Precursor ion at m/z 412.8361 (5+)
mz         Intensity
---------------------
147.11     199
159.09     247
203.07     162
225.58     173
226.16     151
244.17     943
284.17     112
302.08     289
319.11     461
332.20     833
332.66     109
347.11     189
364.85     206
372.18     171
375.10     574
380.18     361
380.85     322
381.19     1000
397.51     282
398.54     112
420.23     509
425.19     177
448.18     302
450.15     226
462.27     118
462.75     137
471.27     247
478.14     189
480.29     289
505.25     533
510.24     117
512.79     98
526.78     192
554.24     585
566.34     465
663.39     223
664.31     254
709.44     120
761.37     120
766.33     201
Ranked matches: {"AIRRNPDTQWITKPVHK": 0.90}
Monoisotopic mass: 2059.1439 Da | Mass error: +0.1 ppm | Intensity explained: 11% | Bonds covered: 6 of 16 | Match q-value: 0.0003 | Protein match: Large ribosomal subunit protein eL15 (Rpl15, Q9CZM2) | Position in protein: 141-157 | Observed mass: 2059.144 Da
Interpreted peaks:
* 147.11 = y_1
* 159.09 = W immonium
* 284.17 = y_2
* 462.75 = b_8++
* 480.29 = y_4
* 526.78 = b_9++
* 709.44 = y_6

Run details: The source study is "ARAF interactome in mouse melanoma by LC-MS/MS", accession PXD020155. Derived from Mus musculus. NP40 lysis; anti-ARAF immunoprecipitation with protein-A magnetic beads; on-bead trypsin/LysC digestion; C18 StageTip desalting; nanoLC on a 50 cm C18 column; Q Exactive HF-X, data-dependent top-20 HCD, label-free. The sample: strain: NRAS-mutated mouse melanoma cells; material: cultured melanoma cells; medium: HAM F-12 with 10% fetal bovine serum; extract: anti-ARAF immunoprecipitation, on-bead tryptic digest. Cleaved with trypsin. Peptides were fragmented with HCD and the spectra were recorded on Q Exactive HF-X.